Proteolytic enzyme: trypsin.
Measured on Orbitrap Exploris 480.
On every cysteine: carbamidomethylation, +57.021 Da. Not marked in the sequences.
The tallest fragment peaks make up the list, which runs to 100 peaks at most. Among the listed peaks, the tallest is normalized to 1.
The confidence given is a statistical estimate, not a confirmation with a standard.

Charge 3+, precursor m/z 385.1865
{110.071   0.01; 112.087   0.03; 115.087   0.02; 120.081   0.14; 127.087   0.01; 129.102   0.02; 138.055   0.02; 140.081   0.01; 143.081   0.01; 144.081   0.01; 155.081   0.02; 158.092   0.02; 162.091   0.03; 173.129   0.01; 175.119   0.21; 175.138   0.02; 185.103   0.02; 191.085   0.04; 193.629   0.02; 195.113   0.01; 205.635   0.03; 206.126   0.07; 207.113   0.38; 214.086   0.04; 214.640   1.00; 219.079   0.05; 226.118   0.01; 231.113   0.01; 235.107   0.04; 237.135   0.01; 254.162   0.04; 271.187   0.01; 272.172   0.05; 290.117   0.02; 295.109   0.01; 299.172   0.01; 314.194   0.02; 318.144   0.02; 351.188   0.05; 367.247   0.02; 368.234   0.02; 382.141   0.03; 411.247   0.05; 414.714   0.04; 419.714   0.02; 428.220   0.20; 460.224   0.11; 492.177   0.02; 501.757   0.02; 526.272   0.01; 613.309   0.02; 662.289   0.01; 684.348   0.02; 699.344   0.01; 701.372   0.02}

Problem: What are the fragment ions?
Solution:
* 175.119 = y1
* 214.640 = y3^2+
* 701.372 = y6
* 351.188 = y6^2+
* 460.224 = y8^2+
* 235.107 = b2
* 382.141 = b3
* 158.092 = y1-NH3
* 314.194 = y2-NH3
* 411.247 = y3-NH3
* 206.126 = y3-NH3^2+
* 526.272 = y4-NH3
* 613.309 = y5-NH3
* 684.348 = y6-NH3
* 318.144 = b3-CH4SO
* 207.113 = a2
* 115.087 = internal AA-CO
* 143.081 = internal AA
* 191.085 = internal M[+15.9949]A-CO
* 219.079 = internal M[+15.9949]A
* 254.162 = internal PR
* 290.117 = internal M[+15.9949]AA
* 295.109 = internal FM[+15.9949]
* 112.087 = imm(R-NH3)
* 120.081 = imm(F)

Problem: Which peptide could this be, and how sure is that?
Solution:
  SFM[+15.9949]AASDPRR - 98%

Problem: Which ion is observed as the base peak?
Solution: m/z 214.640 is identified as y3^2+, representing the last 3 residues (PRR), charge 2+.

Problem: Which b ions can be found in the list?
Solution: b2 and b3.

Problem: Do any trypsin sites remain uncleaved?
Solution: The count is 1, after R9.

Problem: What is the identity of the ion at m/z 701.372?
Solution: For m/z 701.372, the assignment is y6: the last 6 residues (ASDPRR), charge 1+.